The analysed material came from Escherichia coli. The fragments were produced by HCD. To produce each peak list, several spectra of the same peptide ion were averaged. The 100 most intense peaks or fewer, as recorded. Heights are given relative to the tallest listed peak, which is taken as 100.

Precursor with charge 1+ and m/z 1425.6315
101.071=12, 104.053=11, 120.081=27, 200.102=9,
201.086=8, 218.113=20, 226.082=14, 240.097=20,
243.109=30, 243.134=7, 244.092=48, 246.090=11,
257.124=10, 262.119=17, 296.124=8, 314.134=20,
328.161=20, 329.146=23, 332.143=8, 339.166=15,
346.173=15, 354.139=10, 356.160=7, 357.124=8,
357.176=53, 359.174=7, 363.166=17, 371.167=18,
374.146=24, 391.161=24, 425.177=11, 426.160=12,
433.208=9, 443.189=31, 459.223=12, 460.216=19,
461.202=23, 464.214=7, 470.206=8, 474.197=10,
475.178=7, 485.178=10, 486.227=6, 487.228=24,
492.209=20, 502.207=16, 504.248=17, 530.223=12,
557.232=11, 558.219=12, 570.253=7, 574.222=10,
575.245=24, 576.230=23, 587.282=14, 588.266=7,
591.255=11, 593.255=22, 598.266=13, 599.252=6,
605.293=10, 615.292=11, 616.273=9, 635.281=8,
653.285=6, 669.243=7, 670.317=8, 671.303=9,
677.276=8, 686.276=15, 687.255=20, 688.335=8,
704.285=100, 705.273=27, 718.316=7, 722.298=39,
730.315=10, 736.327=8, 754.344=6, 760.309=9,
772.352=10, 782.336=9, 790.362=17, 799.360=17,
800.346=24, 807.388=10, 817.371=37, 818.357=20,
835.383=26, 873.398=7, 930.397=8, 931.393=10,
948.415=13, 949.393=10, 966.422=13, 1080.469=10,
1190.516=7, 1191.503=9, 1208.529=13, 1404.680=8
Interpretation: ETTFNELMNQQA
Assignment confidence: 0.99
Lower-ranked matches: none
Mods: none
Elemental formula: C59H92N16O23S
Theoretical neutral mass: 1424.6242 Da
Share of listed intensity explained: 50%
Bonds covered: 7 of 11
Source protein: Trigger factor (tig, P0A850)
Organism: Escherichia coli
Residues whose order the peaks leave open: E1-T3, F4-N5, Q11-A12
Marked peaks: imm(Q) = 101.07; imm(M) = 104.05; imm(F) = 120.08; y2-H2O = 200.10; y2 = 218.11; y3-H2O = 328.16; b3 = 332.14; internal NEL-H2O = 339.17; y3 = 346.17; internal NEL = 357.18; internal LMN = 359.17; internal TFN = 363.17; internal NQQ = 371.17; internal MNQ = 374.15; internal FNE = 391.16; y4 = 460.22; internal TTFN = 464.21; internal LMNQ = 487.23; internal TFNE = 492.21; internal MNQQ = 502.21; internal FNEL = 504.25; y5 = 591.26; b5 = 593.26; b6-H2O = 704.29; b6-NH3 = 705.27; b6 = 722.30; a7 = 807.39; b7-H2O = 817.37; b7-NH3 = 818.36; b7 = 835.38; y8-NH3 = 930.40; y8-NH3 M+1 = 931.39; b8-H2O = 948.42; b8-NH3 = 949.39; b8 = 966.42; b9 = 1080.47; b10-H2O = 1190.52; b10-NH3 = 1191.50; b10 = 1208.53